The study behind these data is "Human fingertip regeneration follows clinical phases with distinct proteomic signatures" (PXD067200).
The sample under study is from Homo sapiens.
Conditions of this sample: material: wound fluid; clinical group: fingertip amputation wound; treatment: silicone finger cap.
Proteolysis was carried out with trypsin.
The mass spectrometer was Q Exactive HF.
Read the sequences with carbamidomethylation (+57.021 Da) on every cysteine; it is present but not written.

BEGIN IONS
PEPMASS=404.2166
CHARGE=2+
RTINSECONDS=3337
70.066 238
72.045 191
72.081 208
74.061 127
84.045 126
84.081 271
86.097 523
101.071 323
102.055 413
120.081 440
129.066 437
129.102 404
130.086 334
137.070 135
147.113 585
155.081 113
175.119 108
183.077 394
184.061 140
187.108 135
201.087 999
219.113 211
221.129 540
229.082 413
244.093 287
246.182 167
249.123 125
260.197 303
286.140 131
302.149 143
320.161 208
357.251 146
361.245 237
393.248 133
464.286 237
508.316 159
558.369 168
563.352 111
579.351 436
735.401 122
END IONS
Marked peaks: 147.113 (y_1 +K) | 260.197 (y_2 +L) | 361.245 (y_3 +T) | 508.316 (y_4 +F) | 579.351 (y_5 +A) | 229.082 (b_2 +(ac)-GE) | 129.102 (y_1-H2O) | 130.086 (y_1-NH3) | 72.045 (a_1) | 201.087 (a_2) | 219.113 (AF internal) | 221.129 (FT-CO internal) | 249.123 (FT internal) | 302.149 (AFT-H2O internal) | 320.161 (AFT internal) | 74.061 (imm(T)) | 84.045 (imm(E-H2O)) | 84.081 (imm(K-NH3)) | 86.097 (imm(L/I)) | 102.055 (imm(E)) | 120.081 (imm(F))
Best candidate: (ac)-GEAFTLK
Confidence in the match: probable
Mods: acetylation on the N-terminus
Formula: C37H58N8O12
Theoretical neutral mass: 806.4174 Da
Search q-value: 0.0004
Stretches of unproven order: G1-E2